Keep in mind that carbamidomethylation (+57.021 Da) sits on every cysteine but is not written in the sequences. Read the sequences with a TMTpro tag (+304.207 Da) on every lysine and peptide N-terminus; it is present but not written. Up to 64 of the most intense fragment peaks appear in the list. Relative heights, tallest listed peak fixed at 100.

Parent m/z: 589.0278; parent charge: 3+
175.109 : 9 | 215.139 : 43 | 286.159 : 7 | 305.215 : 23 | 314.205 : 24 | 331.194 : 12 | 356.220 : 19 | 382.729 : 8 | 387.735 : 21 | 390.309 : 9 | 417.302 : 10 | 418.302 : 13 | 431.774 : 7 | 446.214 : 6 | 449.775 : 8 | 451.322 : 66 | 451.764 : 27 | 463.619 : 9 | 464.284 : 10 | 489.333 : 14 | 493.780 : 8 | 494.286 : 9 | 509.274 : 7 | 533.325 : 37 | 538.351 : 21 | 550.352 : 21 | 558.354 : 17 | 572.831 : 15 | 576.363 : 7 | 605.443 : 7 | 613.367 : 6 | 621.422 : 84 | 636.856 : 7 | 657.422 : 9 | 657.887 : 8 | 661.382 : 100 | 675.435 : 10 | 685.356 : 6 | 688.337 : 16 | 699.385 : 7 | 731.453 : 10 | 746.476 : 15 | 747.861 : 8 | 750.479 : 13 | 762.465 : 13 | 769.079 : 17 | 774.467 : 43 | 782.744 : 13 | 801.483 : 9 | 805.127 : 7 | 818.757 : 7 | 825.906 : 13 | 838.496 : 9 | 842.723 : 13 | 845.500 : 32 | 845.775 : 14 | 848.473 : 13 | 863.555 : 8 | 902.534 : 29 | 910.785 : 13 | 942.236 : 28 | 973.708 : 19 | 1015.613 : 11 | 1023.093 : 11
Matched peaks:
305.215: cleaved tag
390.309: a1
418.302: b1
451.322: y1
533.325: b2
621.422: y3
661.382: b3
746.476: a4
750.479: y4
774.467: b4
863.555: y5
902.534: b5
1015.613: b6
Peptide: LDQLQLEGLK (confidence 0.99)
Mods: only the fixed ones
Molecular formula: C67[13C]14H139N15[15N]4O23
Bond coverage: 8 of 9
Taxon: Homo sapiens
Observed mass: 1764.062 Da

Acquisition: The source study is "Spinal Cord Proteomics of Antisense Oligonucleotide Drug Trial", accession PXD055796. The sample was sourced from Homo sapiens. Proteolysis: trypsin. Setup: Orbitrap Astral, HCD.